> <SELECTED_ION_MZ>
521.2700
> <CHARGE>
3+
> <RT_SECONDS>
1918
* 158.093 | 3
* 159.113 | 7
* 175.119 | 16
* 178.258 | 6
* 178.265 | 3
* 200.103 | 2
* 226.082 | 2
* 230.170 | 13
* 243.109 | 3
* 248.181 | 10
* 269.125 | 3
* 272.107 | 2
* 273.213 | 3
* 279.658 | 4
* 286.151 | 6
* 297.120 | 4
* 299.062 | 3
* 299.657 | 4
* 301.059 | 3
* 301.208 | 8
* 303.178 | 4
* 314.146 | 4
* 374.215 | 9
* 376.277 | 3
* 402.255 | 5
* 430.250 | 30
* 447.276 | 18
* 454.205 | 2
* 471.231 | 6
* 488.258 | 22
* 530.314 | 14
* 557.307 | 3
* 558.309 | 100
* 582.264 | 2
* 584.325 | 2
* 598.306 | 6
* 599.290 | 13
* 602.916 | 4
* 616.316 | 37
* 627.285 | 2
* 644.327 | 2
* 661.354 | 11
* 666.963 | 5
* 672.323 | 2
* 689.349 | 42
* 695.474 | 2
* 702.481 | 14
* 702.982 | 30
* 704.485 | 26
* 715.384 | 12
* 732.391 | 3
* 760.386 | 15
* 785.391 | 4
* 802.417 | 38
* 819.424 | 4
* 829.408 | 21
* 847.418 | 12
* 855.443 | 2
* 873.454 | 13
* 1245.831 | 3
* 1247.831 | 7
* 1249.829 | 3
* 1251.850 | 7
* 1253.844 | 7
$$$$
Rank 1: [TMT6plex]-AEQMASVQNAQR, probability 99%
Modified residues: a TMT 6/10/11-plex tag on the N-terminus; Theoretical neutral mass: 1560.7881 Da; Error: +0.0 ppm; Explained intensity: 70%; Backbone bonds with an ion: 11 of 11; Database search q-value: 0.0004
Fragment ions: y1-NH3 (158.093); y1 (175.119); internal-AQ (200.103); intact tag (230.170); internal-QN (243.109); a1 (273.213); y2-NH3 (286.151); b1 (301.208); y2 (303.178); internal-QNA (314.146); y3 (374.215); a2 (402.255); b2 (430.250); y4-NH3 (471.231); y4 (488.258); a3 (530.314); b3 (558.309); y5-NH3 (599.290); y5 (616.316); a4 (661.354); b4-NH3 (672.323); b4 (689.349); y6 (715.384); a5 (732.391); b5 (760.386); y7-NH3 (785.391); y7 (802.417); a6 (819.424); b6-H2O (829.408); b6 (847.418); y8-H2O (855.443); y8 (873.454)

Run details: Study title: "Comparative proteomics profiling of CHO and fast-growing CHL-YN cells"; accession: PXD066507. Sampled organism(s): Cricetulus griseus. Proteolysis: trypsin. The measurements used Orbitrap Fusion Lumos as the mass spectrometer and HCD for fragmentation.